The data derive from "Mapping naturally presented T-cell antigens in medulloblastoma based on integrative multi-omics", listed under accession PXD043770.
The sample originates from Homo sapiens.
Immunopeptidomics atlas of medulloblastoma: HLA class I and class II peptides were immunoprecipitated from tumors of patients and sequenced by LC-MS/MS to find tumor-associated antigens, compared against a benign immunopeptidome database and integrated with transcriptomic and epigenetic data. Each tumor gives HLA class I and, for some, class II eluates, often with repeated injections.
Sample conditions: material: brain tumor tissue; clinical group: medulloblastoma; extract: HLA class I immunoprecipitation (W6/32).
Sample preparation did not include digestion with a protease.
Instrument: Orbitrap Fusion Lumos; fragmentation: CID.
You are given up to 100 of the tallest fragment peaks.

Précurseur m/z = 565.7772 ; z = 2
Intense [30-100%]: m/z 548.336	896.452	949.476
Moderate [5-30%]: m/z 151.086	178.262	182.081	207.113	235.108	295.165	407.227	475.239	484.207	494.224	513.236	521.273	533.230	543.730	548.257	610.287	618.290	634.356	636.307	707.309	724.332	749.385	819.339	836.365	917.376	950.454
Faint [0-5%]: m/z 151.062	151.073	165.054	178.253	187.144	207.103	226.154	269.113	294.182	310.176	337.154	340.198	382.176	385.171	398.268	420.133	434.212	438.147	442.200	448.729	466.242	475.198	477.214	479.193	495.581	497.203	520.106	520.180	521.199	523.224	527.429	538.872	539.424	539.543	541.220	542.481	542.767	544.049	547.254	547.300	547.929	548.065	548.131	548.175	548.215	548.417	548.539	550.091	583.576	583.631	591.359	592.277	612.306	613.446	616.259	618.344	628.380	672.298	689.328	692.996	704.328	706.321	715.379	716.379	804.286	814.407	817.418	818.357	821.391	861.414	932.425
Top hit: SFFDLNPKY
Confidence in the match: 99%
Formula: C55H75N11O15
Calculated mass: 1129.5444 Da
Precursor mass error: -4.0 ppm
Explained intensity: 47%
Assigned peaks: {"y(7)": 896.45, "b(8)": 949.48, "a(2)": 207.11, "y(3)": 407.23, "y(4)": 521.27, "b(6)": 724.33, "b(2)": 235.11, "y(6)": 749.39, "y(1)": 182.08, "b(5)": 610.29, "y(5)": 634.36, "b(8)^2": 475.24, "b(6)-NH3": 707.31, "y(7)^2": 448.73, "b(3)": 382.18, "int(NPK)": 340.20, "b(4)": 497.20, "b(6)-H2O": 706.32, "int(PK)": 226.15, "b(5)-H2O": 592.28, "b(4)-H2O": 479.19, "y(2)": 310.18, "b(8)-H2O^2": 466.24}